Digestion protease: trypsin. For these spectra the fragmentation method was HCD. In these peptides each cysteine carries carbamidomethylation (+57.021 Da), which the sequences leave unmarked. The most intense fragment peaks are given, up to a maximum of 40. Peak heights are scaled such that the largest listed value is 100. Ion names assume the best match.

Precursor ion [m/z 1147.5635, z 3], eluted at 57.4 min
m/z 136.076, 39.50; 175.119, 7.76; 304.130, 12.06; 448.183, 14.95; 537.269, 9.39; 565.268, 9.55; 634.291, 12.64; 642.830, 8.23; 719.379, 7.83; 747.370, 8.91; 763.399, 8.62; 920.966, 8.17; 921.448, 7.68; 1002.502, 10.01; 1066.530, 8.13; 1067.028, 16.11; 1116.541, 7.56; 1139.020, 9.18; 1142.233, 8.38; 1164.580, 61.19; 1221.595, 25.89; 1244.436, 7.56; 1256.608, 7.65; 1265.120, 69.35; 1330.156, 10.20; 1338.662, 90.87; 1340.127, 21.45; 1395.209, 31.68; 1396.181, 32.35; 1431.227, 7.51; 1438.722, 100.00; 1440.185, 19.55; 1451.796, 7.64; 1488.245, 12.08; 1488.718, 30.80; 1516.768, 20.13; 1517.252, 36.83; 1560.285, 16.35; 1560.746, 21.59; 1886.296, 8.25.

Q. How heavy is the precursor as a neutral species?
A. Taking the proton mass 1.00728 off the m/z and then multiplying by 3 gives 3439.669 Da.

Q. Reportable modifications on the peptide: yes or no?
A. No modification to report.

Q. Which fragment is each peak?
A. y1 175.119 | y10++ 642.830 | y12++ 763.399 | y14++ 920.966 | y15++ 1002.502 | y16++ 1066.530 | y18++ 1164.580 | y19++ 1221.595 | y20++ 1265.120 | y21++ 1338.662 | y22++ 1395.209 | y23++ 1438.722 | y24++ 1488.245 | y25++ 1516.768 | y26++ 1560.285 | b6 565.268 | y20-NH3++ 1256.608 | y21-NH3++ 1330.156 | b3-H2O 304.130 | b5-H2O 448.183 | b7-H2O 634.291 | b8-H2O 747.370 | a6 537.269 | Imm-Y 136.076 | y16++ isotope 1067.028

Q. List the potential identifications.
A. ASYSGVSLFSNPVQYWEIQPSTFRCVYVR (prob. 0.99)

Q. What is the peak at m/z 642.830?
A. The identity of the m/z 642.830 peak is y10++: the last 10 residues (PSTFRCVYVR), charge 2+.

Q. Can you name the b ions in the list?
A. b6.

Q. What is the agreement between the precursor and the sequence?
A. m/z calculated: 1147.5626. Resulting error: +0.8 ppm.

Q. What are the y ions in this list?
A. y1, y10, y12, y14, y15, y16, y18, y19, y20, y21, y22, y23, y24, y25 and y26.